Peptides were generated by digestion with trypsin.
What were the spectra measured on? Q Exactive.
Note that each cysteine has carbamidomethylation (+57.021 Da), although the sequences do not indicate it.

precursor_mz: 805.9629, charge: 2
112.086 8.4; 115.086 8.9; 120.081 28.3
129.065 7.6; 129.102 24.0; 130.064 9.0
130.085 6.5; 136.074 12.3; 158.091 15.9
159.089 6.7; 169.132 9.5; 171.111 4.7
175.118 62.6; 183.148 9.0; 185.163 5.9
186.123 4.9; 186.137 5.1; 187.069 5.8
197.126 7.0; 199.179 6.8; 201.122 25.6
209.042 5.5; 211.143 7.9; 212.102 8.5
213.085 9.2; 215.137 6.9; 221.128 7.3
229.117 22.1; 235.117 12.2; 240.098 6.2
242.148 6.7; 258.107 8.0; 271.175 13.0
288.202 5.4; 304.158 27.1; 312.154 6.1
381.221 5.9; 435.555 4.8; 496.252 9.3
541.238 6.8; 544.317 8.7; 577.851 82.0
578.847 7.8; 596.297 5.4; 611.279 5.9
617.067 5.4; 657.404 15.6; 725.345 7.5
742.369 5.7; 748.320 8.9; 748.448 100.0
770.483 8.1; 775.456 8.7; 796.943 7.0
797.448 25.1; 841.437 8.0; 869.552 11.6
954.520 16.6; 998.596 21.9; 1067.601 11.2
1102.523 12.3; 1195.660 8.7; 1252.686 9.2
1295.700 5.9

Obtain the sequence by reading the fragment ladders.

Precursor m/z 805.9629, charge 2+, neutral mass 1609.911 Da.

y series, C-terminal residue first, counted from water plus a proton (19.018):
y1 175.118: +156.100 = R
y2 288.202: +113.084 = L/I
y4 544.317: +256.115 = tentatively Q + Q
y5 657.404: +113.087 = L/I
y6 770.483: +113.079 = L/I
y7 869.552: +99.069 = V
y8 998.596: +129.044 = E
End of the y ladder to MH+: 612.32 = a gap (residues unknown)

Reading from the N-terminal end, the b series starts at a proton (1.007):
b2 229.117: +228.110 = a gap that may be D + L/I, or E + V, or M + P (this step gives no order)
b ion 742.369: +513.252 = a gap (residues unknown)
b ion 841.437: +99.068 = V
b ion 954.520: +113.083 = L/I
b ion 1067.601: +113.081 = L/I
b ion 1195.660: +128.059 = Q
From: last b ion; to: whole peptide (MH+ - H2O); difference: 397.25 = a gap (residues unknown)

The complement of y 998.596 lies 384.21 from b 229.117: a gap (residues unknown)
The complement of y 288.202 lies 128.06 from b 1195.660: Q

So far the sequence reads [gap 228.110][gap 384.21]EVLLQQLR, with masses in place of the unread parts. Any L could be I.

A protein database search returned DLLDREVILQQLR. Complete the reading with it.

- DL: calculated 228.111, observed 228.110
- LDR: calculated 384.212, observed 384.21
Its calculated mass is 1609.915 Da, and the precursor gives 1609.911.

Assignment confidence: 0.99
Ion assignments: 112.09 imm R-NH3, 158.09 y1-NH3, 175.12 y1, 201.12 a2, 229.12 b2, 242.15 int. LQ, 271.18 y2-NH3, 288.20 y2, 544.32 y4, 577.85 y9²⁺, 596.30 b5-NH3, 657.40 y5, 725.35 b6-NH3, 742.37 b6, 748.45 y12²⁺, 770.48 y6, 797.45 prec-NH3²⁺, 841.44 b7, 869.55 y7, 954.52 b8, 998.60 y8, 1067.60 b9, 1195.66 b10, 1252.69 y10-NH3